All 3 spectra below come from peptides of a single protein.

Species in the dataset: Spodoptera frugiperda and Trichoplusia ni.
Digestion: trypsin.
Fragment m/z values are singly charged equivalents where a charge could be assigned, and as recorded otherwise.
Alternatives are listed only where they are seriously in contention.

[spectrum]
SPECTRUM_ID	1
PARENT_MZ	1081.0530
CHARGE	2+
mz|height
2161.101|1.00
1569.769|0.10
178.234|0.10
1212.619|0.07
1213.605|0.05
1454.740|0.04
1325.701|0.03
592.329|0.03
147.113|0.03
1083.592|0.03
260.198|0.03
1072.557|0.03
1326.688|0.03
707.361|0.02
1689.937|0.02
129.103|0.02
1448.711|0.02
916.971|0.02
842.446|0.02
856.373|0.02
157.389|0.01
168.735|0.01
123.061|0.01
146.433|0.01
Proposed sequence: LSELRNEQLELEDSSSALK, probability 99%
What each peak is:
* 129.103 = y1-H2O
* 147.113 = y1
* 260.198 = y2
* 592.329 = y6
* 707.361 = y7
* 842.446 = b7
* 1072.557 = parent-NH3^2
* 1083.592 = b9
* 1212.619 = b10
* 1325.701 = b11
* 1448.711 = y13
* 1454.740 = b12
* 1569.769 = b13
* 2161.101 = parent

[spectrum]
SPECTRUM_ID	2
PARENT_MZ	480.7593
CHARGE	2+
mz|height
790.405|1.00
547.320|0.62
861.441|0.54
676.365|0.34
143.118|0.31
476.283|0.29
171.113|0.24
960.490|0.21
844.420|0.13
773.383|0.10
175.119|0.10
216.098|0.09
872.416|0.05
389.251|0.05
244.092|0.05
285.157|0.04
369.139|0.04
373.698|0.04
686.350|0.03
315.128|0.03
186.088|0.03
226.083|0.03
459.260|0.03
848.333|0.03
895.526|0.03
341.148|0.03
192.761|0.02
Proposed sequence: VANEASTLR, probability 99%
What each peak is:
* 143.118 = a2
* 171.113 = b2
* 175.119 = y1
* 186.088 = int. AN
* 216.098 = int. NE-CO
* 226.083 = int. NE-H2O
* 244.092 = int. NE
* 285.157 = b3
* 315.128 = int. ANE
* 389.251 = y3
* 459.260 = y4-NH3
* 476.283 = y4
* 547.320 = y5
* 676.365 = y6
* 773.383 = y7-NH3
* 790.405 = y7
* 844.420 = y8-NH3
* 861.441 = y8

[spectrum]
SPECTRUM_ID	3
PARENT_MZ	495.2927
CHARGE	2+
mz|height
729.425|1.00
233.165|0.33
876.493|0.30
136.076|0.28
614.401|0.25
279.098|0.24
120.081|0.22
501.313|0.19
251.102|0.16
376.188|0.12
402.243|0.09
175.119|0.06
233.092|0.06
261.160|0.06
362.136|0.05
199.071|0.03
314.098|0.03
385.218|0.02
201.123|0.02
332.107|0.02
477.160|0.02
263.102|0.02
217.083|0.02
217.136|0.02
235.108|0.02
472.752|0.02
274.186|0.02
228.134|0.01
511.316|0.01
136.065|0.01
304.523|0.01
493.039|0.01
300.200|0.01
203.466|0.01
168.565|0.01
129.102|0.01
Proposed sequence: LFDLVQVR, probability 99%
What each peak is:
* 120.081 = Imm-F
* 175.119 = y1
* 228.134 = int. VQ
* 233.165 = a2
* 235.108 = int. FD-CO
* 261.160 = b2
* 263.102 = int. FD
* 274.186 = y2
* 376.188 = b3
* 385.218 = y3-NH3
* 402.243 = y3
* 501.313 = y4
* 614.401 = y5
* 729.425 = y6
* 876.493 = y7

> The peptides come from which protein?
Structural maintenance of chromosomes protein (LOC113499145, A0A7E5W3U5, Trichoplusia ni).

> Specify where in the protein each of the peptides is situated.
VANEASTLR (561-569), LFDLVQVR (683-690), LSELRNEQLELEDSSSALK (782-800).

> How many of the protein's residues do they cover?
36 of 1289 amino acid residues (3%).